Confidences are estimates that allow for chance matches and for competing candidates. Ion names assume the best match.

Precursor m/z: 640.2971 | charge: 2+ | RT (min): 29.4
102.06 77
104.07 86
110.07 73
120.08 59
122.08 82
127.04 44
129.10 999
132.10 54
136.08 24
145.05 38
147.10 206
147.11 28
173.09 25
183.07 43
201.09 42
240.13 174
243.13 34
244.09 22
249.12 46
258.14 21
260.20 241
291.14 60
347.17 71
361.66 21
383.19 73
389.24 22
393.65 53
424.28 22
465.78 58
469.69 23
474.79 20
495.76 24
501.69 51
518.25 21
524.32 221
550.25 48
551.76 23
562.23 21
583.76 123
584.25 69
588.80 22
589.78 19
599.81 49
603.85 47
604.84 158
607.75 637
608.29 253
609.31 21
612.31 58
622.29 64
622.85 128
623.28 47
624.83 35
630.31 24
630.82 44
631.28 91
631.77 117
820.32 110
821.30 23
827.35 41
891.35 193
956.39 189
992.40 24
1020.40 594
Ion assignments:
102.06,immonium E
132.10,y1
260.20,y2
389.24,y3
501.69,b8-18^2
562.23,b4
820.32,b6
891.35,b7
956.39,b8-64
992.40,a8
1020.40,b8
ID: REM(ox)EEEAEKL - 0.99
Modifications: oxidation on M3
Elemental formula: C51H86N14O22S
Mass error: +2.7 ppm
Cleavages seen: 5 of 9
Precursor neutral mass: 1278.580 Da
Order taken from the database: R1-E4

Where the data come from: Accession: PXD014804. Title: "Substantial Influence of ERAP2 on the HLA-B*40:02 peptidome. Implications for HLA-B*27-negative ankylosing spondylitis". The sample was taken from Homo sapiens. Conditions of this sample: strain: HMy2.C1R transfected with HLA-B*40:02; material: B lymphoblastoid cells; extract: HLA class I-bound peptides (W6/32 immunoaffinity, acid elution). The peptides were measured without protease digestion. Setup: Q Exactive, HCD.